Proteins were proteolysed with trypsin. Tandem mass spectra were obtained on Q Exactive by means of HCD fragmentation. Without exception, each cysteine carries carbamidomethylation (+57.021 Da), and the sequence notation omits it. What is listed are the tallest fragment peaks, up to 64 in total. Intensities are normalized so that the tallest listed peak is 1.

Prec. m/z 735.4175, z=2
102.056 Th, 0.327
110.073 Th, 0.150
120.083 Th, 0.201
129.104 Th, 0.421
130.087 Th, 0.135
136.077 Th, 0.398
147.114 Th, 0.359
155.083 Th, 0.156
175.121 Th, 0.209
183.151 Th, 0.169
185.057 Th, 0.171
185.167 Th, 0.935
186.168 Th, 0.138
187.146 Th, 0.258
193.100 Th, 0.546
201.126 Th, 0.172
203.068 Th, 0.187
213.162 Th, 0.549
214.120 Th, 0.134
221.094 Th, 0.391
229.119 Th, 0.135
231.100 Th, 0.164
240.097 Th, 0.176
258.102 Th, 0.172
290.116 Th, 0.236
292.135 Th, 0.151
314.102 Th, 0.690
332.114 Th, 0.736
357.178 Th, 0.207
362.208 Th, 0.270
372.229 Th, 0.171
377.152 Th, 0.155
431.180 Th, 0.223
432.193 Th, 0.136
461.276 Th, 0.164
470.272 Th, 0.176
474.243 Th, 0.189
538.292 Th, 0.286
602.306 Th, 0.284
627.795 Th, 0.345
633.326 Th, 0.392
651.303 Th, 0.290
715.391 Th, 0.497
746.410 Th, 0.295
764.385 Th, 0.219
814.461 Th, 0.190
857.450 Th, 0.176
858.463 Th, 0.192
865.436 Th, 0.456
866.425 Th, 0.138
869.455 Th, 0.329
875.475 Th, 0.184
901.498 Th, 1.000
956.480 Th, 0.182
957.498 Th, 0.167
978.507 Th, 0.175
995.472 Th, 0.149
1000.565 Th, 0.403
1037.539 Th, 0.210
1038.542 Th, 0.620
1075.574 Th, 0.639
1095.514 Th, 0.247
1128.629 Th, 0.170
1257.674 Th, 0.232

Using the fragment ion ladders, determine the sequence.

The precursor appears at m/z 735.4175 with charge 2+; its neutral mass is 1468.820 Da.

y-ion series, C-terminus onward, starting at 19.018 (water plus a proton):
y1 175.121: +156.103 = R
y ion 474.243: +299.122 = an unresolved gap
y ion 602.306: +128.063 = Q
y ion 715.391: +113.085 = L/I
y ion 814.461: +99.070 = V
y ion 901.498: +87.037 = S
y ion 1000.565: +99.067 = V
y ion 1128.629: +128.064 = Q
y ion 1257.674: +129.045 = E
Final y -> MH+: 212.15 = tentatively L/I + V, order unknown

For the b series, read from the N-terminus and start from a proton (1.007):
b2 213.162: +212.155 = tentatively L/I + V, order unknown
b4 470.272: +257.110 = tentatively A + W, or E + Q, order unknown

From these steps alone: <212.155>EQVSVLQ<299.122>R. Any L could be I.

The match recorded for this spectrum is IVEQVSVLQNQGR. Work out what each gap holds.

IV weighs 212.152, for the gap of 212.155.
NQG weighs 299.123, for the gap of 299.122.
Calculated mass 1468.800 Da; observed 1468.820 Da.

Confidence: almost certain
Annotated peaks:
mz,ion
102.056,immonium E
175.121,y1
185.167,a2
213.162,b2
357.178,internal VEQ
470.272,b4
474.243,y4
602.306,y5
715.391,y6
814.461,y7
901.498,y8
1000.565,y9
1128.629,y10
1257.674,y11